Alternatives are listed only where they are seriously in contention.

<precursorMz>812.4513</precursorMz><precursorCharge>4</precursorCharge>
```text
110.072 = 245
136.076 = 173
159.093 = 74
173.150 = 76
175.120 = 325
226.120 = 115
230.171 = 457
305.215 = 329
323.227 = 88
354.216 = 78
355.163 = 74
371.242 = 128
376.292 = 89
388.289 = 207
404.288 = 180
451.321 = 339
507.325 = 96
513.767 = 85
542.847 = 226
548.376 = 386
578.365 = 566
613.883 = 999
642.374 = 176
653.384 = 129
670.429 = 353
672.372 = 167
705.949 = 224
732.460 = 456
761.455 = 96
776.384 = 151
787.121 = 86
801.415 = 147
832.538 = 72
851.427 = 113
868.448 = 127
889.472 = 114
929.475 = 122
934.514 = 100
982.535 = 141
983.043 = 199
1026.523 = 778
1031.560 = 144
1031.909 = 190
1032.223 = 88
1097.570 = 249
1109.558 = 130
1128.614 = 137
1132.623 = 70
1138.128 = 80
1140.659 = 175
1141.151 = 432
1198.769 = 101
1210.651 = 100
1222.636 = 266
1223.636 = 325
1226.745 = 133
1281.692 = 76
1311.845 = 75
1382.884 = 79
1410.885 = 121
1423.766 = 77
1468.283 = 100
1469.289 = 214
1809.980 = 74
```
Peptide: (tmtpro)-VC(cam)ASEK(tmtpro)PPK(tmtpro)DLGYIYFYQR
Confidence in the match: 90%
Could also be: nothing close
Mods: a TMTpro tag on the N-terminus, carbamidomethylation on C2, a TMTpro tag on K6 and a TMTpro tag on K9
Bonds covered: 8 of 18
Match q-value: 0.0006
From protein: Ubiquitin carboxyl-terminal hydrolase 5 (Usp5, P56399)
Precursor neutral mass: 3245.776 Da
Fragment assignments:
136.076	Imm-Y
175.120	y(1)
305.215	tag ion
376.292	a(1)
404.288	b(1)
642.374	b(6)(2+)
776.384	y(5)
851.427	b(5)
889.472	y(6)
982.535	y(13)(2+)
983.043	y(13)(2+) isotope
1109.558	y(8)
1222.636	y(9)
1223.636	y(9) isotope

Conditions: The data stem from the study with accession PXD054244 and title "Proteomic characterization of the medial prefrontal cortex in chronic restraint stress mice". The analysed material came from Mus musculus. Recorded for this sample: material: medial prefrontal cortex. Protease used: trypsin. Recorded on Orbitrap Fusion Lumos.